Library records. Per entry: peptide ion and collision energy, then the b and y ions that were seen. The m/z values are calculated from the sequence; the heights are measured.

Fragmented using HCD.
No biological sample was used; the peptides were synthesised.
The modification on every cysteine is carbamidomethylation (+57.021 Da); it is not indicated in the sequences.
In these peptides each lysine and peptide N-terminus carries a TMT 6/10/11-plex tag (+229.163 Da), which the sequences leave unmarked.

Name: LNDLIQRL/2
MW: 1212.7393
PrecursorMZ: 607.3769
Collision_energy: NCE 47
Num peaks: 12
132.102 3 y1
288.203 5 y2
343.254 13 b1
416.262 6 y3
457.297 11 b2
529.346 26 y4
572.324 100 b3
642.430 17 y5
685.408 32 b4
757.457 2 y6
798.492 8 b5
871.500 6 y7

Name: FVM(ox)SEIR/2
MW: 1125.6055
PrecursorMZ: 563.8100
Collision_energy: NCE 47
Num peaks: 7
175.119 89 y1
288.203 100 y2
377.239 64 b1
417.246 20 y3
476.307 41 b2
504.278 13 y4
623.342 5 b3

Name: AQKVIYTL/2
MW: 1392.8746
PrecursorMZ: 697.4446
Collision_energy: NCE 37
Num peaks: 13
132.102 1 y1
233.150 9 y2
301.207 13 b1
396.213 1 y3
443.300 88 b4++
499.842 100 b5++
581.373 49 b6++
631.897 19 b7++
786.524 4 b3
885.592 5 b4
965.623 2 y6
998.676 3 b5
1093.682 2 y7

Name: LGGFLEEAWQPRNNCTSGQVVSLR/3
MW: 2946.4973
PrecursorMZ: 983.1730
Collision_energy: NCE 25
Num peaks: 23
175.119 57 y1
343.254 57 b1
400.276 29 b2
573.372 14 y5
604.366 14 b4
717.450 14 b5
794.405 43 y14++
846.492 43 b6
946.532 14 y9
975.535 71 b7
986.992 100 y17++
1046.572 57 b8
1051.513 43 y18++
1052.018 71 b16++
1116.035 29 y19++
1172.577 29 y20++
1188.074 29 b19++
1232.651 29 b9
1237.608 14 b20++
1274.622 14 y22++
1287.142 29 b21++
1303.132 71 y23++
1387.200 14 b23++

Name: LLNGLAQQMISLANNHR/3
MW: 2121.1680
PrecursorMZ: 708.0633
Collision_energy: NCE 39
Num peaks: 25
175.119 23 y1
306.154 3 y5++
312.178 9 y2
343.254 15 b1
362.696 2 y6++
406.212 4 y7++
426.221 6 y3
456.338 16 b2
462.754 2 y8++
540.264 15 y4
570.381 17 b3
611.301 35 y5
627.403 100 b4
724.385 20 y6
740.487 94 b5
811.417 60 y7
811.524 41 b6
924.501 43 y8
939.582 24 b7
1055.542 25 y9
1067.641 13 b8
1183.600 11 y10
1198.682 4 b9
1311.659 3 y11
1382.696 1 y12

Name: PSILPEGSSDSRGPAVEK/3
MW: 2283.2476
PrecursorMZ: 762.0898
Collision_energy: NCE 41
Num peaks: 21
327.223 3 b1
376.276 33 y1
386.742 6 y5++
414.255 48 b2
415.253 7 y6++
505.318 28 y2
527.339 68 b3
536.819 100 y8++
604.387 20 y3
640.423 66 b4
675.424 9 y4
709.875 15 y12++
728.386 6 b12++
772.477 14 y5
822.923 32 y14++
829.498 32 y6
866.518 6 b6
879.465 13 y15++
1072.631 12 y8
1212.631 6 b10
1644.839 6 y14

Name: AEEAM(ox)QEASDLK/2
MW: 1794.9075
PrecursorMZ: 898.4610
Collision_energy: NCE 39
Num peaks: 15
301.207 35 b1
376.276 52 y1
430.250 45 b2
489.360 100 y2
559.292 54 b3
604.387 14 y3
630.330 37 b4
691.419 17 y4
762.456 19 y5
777.365 3 b5
891.498 10 y6
905.424 2 b6
1019.557 7 y7
1034.466 3 b7
1307.562 2 b10

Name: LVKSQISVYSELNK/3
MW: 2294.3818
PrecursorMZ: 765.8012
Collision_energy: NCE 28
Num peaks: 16
343.254 10 b1
376.276 20 y1
490.319 50 y2
507.839 60 b5++
564.381 70 b6++
603.403 40 y3
607.897 80 b7++
657.431 100 b8++
732.445 20 y4
738.963 80 b9++
782.479 30 b10++
819.477 40 y5
847.000 40 b11++
903.542 20 b12++
982.541 40 y6
1168.641 10 y8

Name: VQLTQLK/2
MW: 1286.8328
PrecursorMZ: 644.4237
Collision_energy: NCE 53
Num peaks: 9
329.239 100 b1
376.276 35 y1
457.297 92 b2
489.360 17 y2
570.381 16 b3
617.418 4 y3
671.429 7 b4
718.466 4 y4
799.488 4 b5

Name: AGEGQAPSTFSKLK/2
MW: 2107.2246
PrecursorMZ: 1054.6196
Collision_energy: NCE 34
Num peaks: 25
301.207 39 b1
358.229 17 b2
376.276 56 y1
487.271 65 b3
489.360 27 y2
544.293 24 b4
672.351 100 b5
683.429 30 y8++
718.948 17 y9++
743.389 100 b6
810.443 25 b12++
840.441 4 b7
846.618 15 y3
866.985 18 b13++
876.009 12 y12++
904.520 16 y13++
927.473 8 b8
933.650 22 y4
1028.521 6 b9
1080.718 15 y5
1175.589 7 b10
1181.766 7 y6
1365.851 58 y8
1436.888 12 y9
1621.968 7 y11

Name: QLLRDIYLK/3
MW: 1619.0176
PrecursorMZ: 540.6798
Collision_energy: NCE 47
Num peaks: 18
358.229 100 b1
370.753 14 b4++
376.276 96 y1
428.266 56 b5++
471.313 96 b2
484.808 7 b6++
489.360 68 y2
518.821 3 y6++
566.340 9 b7++
575.363 7 y7++
584.397 34 b3
622.882 3 b8++
652.423 44 y3
765.507 11 y4
855.525 6 b5
880.534 10 y5
1131.672 3 b7
1262.803 2 y8

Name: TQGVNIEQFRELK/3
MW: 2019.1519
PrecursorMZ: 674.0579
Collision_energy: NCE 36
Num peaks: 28
331.218 39 b1
376.276 100 y1
387.755 7 y4++
459.276 21 b2
461.290 14 y5++
489.360 61 y2
516.298 39 b3
525.319 86 y6++
589.840 7 y7++
615.366 43 b4
618.402 50 y3
646.382 29 y8++
701.886 18 b10++
703.404 14 y9++
729.409 96 b5
752.938 18 y10++
766.407 18 b11++
781.449 50 y11++
822.949 18 b12++
842.493 32 b6
845.478 61 y12++
971.536 61 b7
1099.594 21 b8
1178.673 7 y7
1246.663 11 b9
1291.757 7 y8
1405.800 14 y9
1561.890 7 y11